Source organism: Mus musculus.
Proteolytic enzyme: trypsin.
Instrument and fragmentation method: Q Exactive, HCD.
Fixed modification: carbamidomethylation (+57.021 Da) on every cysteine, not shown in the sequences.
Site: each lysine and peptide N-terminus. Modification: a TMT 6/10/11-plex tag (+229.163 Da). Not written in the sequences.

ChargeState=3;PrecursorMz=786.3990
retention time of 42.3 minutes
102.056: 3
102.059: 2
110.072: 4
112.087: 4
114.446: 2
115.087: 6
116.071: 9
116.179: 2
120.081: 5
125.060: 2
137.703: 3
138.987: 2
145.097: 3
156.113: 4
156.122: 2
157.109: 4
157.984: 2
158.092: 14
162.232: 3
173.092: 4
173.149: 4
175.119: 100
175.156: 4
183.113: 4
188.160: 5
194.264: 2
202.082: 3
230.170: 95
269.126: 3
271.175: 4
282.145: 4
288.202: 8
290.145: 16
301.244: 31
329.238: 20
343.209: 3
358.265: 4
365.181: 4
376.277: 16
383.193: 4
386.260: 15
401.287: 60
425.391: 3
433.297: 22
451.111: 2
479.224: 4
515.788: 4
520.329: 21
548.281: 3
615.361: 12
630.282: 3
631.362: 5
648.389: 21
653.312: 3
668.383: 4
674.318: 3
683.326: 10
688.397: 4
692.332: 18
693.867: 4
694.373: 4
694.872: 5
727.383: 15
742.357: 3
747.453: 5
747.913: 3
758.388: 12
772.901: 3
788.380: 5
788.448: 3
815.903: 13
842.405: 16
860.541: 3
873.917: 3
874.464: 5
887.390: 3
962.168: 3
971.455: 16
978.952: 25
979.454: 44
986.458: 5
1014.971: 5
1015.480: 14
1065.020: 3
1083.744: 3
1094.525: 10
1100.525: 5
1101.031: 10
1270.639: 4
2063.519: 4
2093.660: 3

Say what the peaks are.
y(1) +R	175.119
y(2) +L	288.202
y(3) +L	401.287
y(6) +ATD	688.397
y(8) +GE	874.464
y(9)²⁺ +R	515.788
y(13)²⁺	693.867
y(14)²⁺ +E	758.388
y(15)²⁺ +D	815.903
y(18)²⁺ +PED	986.458
y(19)²⁺ +G	1014.971
b(1) +V	329.238
b(2) +G	386.260
b(5) +PED	727.383
b(6) +D	842.405
b(7) +E	971.455
b(12)²⁺	742.357
b(17)²⁺	978.952
y(1)-H2O	157.109
y(1)-NH3	158.092
y(2)-NH3	271.175
y(12)-NH3	1270.639
a(1)	301.244
a(2)	358.265
int. AT-CO	145.097
int. AT	173.092
imm. E	102.056
imm. R-NH3	112.087
intact tag	230.170
y(13)²⁺ M+1	694.373
y(13)²⁺ M+2	694.872
b(17)²⁺ M+1	979.454

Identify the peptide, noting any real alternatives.
VGPEDDEVGAERGEATDLLR
Confidence: almost certain

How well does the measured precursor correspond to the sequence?
The deviation from the calculated m/z of 786.3976 is +1.8 ppm.

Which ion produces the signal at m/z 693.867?
Assignment for m/z 693.867: y(13)²⁺, i.e. the last 13 residues (VGAERGEATDLLR), charge 2+.

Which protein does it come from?
Caveolae-associated protein 1 (Cavin1, O54724), residues 346 to 365.